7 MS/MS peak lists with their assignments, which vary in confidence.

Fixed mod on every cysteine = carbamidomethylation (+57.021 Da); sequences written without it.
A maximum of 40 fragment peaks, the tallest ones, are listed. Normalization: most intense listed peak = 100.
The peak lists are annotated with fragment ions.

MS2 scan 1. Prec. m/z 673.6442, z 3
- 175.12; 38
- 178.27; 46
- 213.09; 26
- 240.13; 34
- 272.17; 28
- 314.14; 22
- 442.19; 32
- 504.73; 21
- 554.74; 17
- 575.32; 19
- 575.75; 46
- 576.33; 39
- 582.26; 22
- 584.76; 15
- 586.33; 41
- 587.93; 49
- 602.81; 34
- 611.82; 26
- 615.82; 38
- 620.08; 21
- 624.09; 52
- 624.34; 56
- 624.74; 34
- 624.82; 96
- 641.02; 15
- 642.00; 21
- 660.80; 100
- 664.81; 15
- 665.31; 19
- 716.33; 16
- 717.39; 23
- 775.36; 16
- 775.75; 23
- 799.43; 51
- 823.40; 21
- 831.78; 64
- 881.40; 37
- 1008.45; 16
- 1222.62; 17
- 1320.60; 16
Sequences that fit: not identified

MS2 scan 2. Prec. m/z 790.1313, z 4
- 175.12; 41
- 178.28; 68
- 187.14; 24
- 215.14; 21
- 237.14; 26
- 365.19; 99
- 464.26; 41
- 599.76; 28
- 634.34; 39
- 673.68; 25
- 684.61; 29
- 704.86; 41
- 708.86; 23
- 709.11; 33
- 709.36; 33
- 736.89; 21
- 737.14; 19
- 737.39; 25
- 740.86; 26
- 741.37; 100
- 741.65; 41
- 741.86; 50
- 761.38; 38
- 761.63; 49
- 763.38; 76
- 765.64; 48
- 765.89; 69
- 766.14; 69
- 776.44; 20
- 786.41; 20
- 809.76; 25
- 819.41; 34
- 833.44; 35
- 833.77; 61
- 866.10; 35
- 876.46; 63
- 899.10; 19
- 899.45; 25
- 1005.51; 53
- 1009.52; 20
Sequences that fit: no confident match

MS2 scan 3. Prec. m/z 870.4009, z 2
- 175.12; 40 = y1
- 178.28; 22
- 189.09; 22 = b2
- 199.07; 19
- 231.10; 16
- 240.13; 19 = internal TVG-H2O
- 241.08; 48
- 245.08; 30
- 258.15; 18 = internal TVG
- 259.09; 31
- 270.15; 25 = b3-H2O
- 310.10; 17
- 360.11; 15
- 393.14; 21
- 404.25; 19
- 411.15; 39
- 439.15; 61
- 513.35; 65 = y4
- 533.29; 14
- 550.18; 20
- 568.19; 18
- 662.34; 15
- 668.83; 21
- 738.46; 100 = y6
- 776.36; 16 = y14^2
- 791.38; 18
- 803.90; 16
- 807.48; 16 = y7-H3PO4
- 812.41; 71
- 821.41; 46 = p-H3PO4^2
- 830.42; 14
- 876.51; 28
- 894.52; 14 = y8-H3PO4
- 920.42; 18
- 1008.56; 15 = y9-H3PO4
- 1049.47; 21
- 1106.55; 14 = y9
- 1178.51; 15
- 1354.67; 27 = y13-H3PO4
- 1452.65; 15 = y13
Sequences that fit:
1. STVGSSDNSS(ph)PQPLKR: very strong
Modified residues: phosphorylation on S10
Error: -0.8 ppm
Order not fixed by the main ion series: S1-T2, G4-D7, N8-S10, P11-Q12, P13-K15

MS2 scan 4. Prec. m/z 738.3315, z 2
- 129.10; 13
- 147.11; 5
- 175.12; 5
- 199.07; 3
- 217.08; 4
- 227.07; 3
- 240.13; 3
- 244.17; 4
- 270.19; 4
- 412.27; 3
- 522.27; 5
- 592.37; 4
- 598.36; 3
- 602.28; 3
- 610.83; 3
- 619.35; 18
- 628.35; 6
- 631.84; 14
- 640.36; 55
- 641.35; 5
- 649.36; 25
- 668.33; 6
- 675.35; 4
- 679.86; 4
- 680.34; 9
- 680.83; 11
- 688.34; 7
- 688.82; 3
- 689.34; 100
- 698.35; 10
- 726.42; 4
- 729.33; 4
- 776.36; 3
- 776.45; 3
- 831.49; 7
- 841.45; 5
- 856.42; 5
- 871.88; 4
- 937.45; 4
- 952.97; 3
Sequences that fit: no confident match

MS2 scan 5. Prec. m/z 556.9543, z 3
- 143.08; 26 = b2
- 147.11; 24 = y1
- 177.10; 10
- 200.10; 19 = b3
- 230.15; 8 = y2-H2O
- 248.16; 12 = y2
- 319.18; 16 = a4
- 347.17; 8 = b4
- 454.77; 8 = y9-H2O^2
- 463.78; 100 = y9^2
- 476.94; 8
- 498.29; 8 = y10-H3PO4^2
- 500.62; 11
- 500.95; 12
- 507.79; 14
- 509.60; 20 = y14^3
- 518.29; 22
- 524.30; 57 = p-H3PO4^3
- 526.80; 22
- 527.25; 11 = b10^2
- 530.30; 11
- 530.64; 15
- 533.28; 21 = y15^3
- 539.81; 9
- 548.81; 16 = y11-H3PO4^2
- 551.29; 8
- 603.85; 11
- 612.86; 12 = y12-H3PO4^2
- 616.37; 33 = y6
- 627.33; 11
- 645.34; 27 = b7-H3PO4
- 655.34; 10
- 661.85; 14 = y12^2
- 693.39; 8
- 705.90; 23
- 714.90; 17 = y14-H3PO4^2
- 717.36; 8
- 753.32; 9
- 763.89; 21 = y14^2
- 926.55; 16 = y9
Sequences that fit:
1. AAGFKTS(ph)PGRPLGTTK: very strong
Modified residues: phosphorylation on S7
Error: +0.9 ppm
Order not fixed by the main ion series: K5-S7, P8-R10, P11-T14

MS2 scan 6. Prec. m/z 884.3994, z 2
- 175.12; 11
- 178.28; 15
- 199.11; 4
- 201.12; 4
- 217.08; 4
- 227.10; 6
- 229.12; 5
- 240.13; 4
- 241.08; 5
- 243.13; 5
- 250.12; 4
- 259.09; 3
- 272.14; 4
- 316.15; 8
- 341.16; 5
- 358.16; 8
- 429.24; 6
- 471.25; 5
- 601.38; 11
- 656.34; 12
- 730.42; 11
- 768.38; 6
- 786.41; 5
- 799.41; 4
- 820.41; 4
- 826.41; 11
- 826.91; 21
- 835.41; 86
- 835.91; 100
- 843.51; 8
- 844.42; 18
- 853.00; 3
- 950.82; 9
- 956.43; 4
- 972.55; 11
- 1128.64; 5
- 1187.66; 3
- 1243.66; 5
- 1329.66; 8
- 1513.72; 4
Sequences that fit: no peptide assigned

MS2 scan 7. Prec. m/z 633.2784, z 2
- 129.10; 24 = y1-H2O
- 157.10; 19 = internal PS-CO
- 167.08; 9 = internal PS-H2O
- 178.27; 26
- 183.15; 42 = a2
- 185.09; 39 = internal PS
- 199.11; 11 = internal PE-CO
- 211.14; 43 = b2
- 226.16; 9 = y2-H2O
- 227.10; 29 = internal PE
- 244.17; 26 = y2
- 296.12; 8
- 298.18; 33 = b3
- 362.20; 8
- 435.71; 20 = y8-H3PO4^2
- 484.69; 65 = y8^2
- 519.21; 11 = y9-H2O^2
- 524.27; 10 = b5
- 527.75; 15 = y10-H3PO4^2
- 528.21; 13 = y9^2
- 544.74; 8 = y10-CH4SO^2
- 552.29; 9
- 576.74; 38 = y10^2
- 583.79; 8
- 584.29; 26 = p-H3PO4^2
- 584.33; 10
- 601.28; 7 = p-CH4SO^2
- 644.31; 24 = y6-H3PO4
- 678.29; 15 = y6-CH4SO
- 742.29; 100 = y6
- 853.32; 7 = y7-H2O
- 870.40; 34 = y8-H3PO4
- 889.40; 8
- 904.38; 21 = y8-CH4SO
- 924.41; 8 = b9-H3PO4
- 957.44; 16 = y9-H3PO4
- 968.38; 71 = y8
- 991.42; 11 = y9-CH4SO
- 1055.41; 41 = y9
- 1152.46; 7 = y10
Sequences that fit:
1. LPSPEPSM(ox)S(ph)PK: strong
2. LPSPEPS(ph)M(ox)SPK: very weak
Modified residues: oxidation on M8 and phosphorylation on S9
Error: +0.9 ppm
Order not fixed by the main ion series: P4-E5, P6-S9, P10-K11

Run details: Species in the dataset: Saccharomyces cerevisiae and Homo sapiens. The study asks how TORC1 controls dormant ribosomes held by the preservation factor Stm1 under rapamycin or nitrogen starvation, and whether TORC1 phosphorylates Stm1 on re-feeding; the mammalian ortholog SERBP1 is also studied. Cells lysed in guanidine HCl, reduced, alkylated with chloroacetamide, trypsin digested, C18 desalted, Fe(III)-IMAC phosphopeptide enrichment; EASY-nLC 1200 C18 nanoLC, Orbitrap Fusion Lumos DDA with HCD and Orbitrap MS2. For these measurements the instrument was Orbitrap Fusion Lumos.